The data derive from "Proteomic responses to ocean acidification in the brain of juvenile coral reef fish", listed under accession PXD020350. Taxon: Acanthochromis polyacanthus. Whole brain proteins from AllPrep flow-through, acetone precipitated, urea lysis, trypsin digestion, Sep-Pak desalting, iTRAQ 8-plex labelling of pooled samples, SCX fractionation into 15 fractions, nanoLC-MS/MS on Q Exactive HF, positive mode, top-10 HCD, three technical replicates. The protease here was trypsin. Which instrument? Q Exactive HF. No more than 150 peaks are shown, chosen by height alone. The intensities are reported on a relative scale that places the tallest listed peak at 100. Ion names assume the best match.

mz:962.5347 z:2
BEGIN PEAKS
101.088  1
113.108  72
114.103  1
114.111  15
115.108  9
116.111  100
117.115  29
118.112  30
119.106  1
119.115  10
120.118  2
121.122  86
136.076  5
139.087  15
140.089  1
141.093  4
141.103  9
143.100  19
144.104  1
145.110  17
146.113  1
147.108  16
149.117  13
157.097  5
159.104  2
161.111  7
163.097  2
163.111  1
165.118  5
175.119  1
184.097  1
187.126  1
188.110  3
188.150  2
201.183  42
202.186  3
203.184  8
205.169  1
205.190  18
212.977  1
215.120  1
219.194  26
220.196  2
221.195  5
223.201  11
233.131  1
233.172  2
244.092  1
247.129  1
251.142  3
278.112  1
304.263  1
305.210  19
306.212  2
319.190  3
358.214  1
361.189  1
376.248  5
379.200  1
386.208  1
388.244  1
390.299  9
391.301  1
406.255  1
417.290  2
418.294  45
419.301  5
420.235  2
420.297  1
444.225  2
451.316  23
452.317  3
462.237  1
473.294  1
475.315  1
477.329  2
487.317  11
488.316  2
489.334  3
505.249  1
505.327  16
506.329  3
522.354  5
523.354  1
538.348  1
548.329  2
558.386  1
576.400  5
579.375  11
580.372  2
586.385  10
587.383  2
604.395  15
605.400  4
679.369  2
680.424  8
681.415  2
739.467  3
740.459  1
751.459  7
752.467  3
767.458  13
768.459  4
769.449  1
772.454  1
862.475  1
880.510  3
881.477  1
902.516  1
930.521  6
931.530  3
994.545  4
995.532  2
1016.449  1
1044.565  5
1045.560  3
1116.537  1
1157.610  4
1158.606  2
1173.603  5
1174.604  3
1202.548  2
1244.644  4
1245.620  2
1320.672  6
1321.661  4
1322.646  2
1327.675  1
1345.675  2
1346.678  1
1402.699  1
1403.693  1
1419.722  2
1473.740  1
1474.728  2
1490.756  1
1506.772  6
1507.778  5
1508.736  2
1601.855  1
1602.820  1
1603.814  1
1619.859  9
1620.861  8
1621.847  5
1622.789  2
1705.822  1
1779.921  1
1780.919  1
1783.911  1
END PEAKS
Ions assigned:
451.32 → y_1
522.35 → y_2
579.38 → y_3
680.42 → y_4
751.46 → y_5
880.51 → y_6
994.55 → y_7
1157.61 → y_8
1320.67 → y_9
1506.77 → y_11
418.29 → b_1
505.33 → b_2
604.40 → b_3
767.46 → b_4
930.52 → b_5
1044.57 → b_6
1173.60 → b_7
1244.64 → b_8
1402.70 → b_10
1473.74 → b_11
487.32 → b_2-H2O
586.39 → b_3-H2O
1327.68 → b_9-H2O
390.30 → a_1
477.33 → a_2
576.40 → a_3
739.47 → a_4
244.09 → int(NE)
278.11 → int(YN)
136.08 → imm. Y
305.21 → whole tag
113.11 → tag reporter
114.10 → tag reporter
114.11 → tag reporter
115.11 → tag reporter
116.11 → tag reporter
117.12 → tag reporter
118.11 → tag reporter
119.11 → tag reporter
119.12 → tag reporter
120.12 → tag reporter
121.12 → tag reporter
306.21 → whole tag+i
391.30 → a_1+i
419.30 → b_1+i
452.32 → y_1+i
488.32 → b_2-H2O+i
506.33 → b_2+i
523.35 → y_2+i
587.38 → b_3-H2O+i
605.40 → b_3+i
752.47 → y_5+i
768.46 → b_4+i
931.53 → b_5+i
1045.56 → b_6+i
1158.61 → y_8+i
1174.60 → b_7+i
1403.69 → b_10+i
1507.78 → y_11+i
Possible identities:
1. (+304.21)-ISVYYNEATGAK(+304.21): 99%
Elemental formula: C73[13C]14H138N20[15N]2O26
Precursor error: -0.8 ppm
Explained intensity: 66%
Cleavages seen: 11 of 11
Source protein: Tubulin/FtsZ GTPase domain-containing protein (A0A3Q1F900)
Protein positions: 47-58
Protein's organism: Acanthochromis polyacanthus
Neutral mass: 1923.055 Da